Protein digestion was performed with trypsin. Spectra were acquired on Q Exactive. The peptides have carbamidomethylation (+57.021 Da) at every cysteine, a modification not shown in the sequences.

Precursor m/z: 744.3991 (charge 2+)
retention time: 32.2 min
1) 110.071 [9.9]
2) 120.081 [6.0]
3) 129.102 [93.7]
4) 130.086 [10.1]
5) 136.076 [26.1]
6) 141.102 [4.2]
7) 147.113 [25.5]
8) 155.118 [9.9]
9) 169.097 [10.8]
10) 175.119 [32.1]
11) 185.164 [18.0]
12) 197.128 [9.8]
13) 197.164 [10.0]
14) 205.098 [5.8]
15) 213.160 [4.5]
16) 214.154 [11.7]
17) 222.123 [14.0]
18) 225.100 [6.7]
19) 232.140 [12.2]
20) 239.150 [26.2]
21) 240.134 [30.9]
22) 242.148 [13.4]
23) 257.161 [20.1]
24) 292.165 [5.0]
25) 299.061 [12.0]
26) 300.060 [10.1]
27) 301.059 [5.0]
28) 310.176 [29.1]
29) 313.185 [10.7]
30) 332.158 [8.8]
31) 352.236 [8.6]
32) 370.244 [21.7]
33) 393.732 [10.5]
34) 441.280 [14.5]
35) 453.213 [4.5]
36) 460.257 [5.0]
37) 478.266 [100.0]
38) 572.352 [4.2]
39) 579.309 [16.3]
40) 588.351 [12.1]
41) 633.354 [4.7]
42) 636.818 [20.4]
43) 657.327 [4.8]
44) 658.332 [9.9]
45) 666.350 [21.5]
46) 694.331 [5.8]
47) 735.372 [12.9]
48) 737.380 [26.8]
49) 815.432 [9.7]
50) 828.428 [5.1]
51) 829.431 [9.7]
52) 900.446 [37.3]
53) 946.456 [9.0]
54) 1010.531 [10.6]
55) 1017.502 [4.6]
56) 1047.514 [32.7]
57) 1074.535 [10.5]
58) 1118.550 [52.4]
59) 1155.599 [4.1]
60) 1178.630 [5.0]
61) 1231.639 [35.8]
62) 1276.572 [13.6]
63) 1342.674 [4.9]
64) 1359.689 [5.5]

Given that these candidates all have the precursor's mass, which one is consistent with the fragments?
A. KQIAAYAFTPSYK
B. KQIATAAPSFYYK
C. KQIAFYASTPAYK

Candidate C.

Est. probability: 0.99
Peak labels: 120.081 [immonium F] | 129.102 [y1-18] | 130.086 [y1-17] | 136.076 [immonium Y] | 141.102 [internal PA-28] | 147.113 [y1] | 169.097 [internal PA] | 214.154 [internal QI-28] | 239.150 [b2-18] | 240.134 [b2-17] | 242.148 [internal QI] | 257.161 [b2] | 292.165 [y2-18] | 310.176 [y2] | 313.185 [internal QIA] | 332.158 [internal PAY] | 352.236 [b3-18] | 370.244 [b3] | 441.280 [b4] | 453.213 [internal AFYA] | 460.257 [y4-18] | 478.266 [y4] | 579.309 [y5] | 588.351 [b5] | 666.350 [y6] | 737.380 [y7] | 900.446 [y8] | 1010.531 [b9] | 1047.514 [y9] | 1118.550 [y10] | 1178.630 [b11] | 1231.639 [y11] | 1342.674 [y12-17] | 1359.689 [y12]